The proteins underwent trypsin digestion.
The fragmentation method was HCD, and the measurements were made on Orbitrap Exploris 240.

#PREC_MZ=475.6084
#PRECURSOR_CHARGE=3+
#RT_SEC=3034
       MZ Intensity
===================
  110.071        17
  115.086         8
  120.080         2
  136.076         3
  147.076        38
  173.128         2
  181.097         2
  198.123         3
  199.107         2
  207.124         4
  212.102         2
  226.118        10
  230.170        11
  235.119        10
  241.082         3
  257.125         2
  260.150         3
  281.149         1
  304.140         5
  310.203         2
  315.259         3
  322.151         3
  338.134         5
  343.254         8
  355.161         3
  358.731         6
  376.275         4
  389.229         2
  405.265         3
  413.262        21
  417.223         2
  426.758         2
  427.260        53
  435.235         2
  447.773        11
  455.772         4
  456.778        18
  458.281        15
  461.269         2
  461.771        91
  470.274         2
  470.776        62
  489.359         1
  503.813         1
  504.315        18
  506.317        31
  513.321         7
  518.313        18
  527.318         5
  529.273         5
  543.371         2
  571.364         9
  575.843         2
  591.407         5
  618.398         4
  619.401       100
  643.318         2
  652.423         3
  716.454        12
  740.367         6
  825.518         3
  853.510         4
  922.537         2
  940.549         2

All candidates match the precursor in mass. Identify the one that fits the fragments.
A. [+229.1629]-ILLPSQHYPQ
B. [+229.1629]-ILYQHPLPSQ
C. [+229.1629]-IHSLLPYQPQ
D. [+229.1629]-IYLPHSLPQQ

Answer: D, [+229.1629]-IYLPHSLPQQ. Count of matched b and y ions: 2 for A, 3 for B, 3 for C and 11 for D.

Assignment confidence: 99%
Peak annotations:
- 619.401: b3
- 461.771: b6-18(2+)
- 470.776: b6(2+)
- 427.260: b5(2+)
- 147.076: y1
- 506.317: b2
- 518.313: b7-18(2+)
- 110.071: immonium H
- 716.454: b4
- 230.170: intact tag
- 235.119: internal-PH
- 226.118: internal-PQ
- 343.254: b1
- 527.318: b7(2+)
- 591.407: a3
- 304.140: internal-PHS-18
- 207.124: internal-PH-28
- 853.510: b5
- 355.161: y3-17
- 136.076: immonium Y
- 322.151: internal-PHS
- 825.518: a5
- 198.123: internal-PQ-28
- 315.259: a1
- 575.843: b8(2+)
- 940.549: b6
- 922.537: b6-18
- 257.125: y2-18
- 435.235: internal-LPHS